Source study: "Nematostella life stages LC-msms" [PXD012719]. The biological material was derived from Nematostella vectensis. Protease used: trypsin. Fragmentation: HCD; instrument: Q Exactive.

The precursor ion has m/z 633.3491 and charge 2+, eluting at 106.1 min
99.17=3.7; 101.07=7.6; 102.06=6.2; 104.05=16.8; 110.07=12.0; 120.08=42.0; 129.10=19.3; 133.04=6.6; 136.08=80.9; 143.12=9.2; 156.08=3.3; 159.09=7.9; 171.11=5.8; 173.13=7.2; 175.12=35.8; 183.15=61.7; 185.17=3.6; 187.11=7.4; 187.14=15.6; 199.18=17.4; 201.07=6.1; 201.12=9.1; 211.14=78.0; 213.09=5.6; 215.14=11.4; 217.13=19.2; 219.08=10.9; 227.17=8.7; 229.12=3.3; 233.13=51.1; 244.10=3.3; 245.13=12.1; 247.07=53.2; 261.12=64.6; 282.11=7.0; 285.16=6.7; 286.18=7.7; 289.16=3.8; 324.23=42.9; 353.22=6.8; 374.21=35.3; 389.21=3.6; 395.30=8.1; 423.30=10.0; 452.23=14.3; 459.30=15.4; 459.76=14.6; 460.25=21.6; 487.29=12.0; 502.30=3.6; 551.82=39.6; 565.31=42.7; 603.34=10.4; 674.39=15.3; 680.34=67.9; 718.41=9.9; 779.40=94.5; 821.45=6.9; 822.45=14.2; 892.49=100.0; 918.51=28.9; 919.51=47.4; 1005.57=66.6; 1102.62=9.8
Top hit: YPLLVDLYNR
Probability: 0.99
Mods: none; Calculated monoisotopic mass: 1264.6816 Da; Mass error: +1.6 ppm; Bond coverage: 9 of 9; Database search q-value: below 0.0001; Source protein: Glutathione transferase (NEMVEDRAFT_v1g192646, A7SR87); Protein positions: 185-194; Organism: Nematostella vectensis; Neutral mass: 1264.684 Da
Matched peaks: 136.08 immonium Y, 175.12 y1, 183.15 int(PL-CO), 199.18 int(LL-CO), 201.12 int(DL-CO), 211.14 int(PL), 227.17 int(LL), 229.12 int(DL), 233.13 a2, 261.12 b2, 289.16 y2, 324.23 int(PLL), 374.21 b3, 423.30 int(PLLV), 452.23 y3, 459.30 a4, 487.29 b4, 551.82 y9 2+, 565.31 y4, 680.34 y5, 779.40 y6, 892.49 y7, 1005.57 y8, 1102.62 y9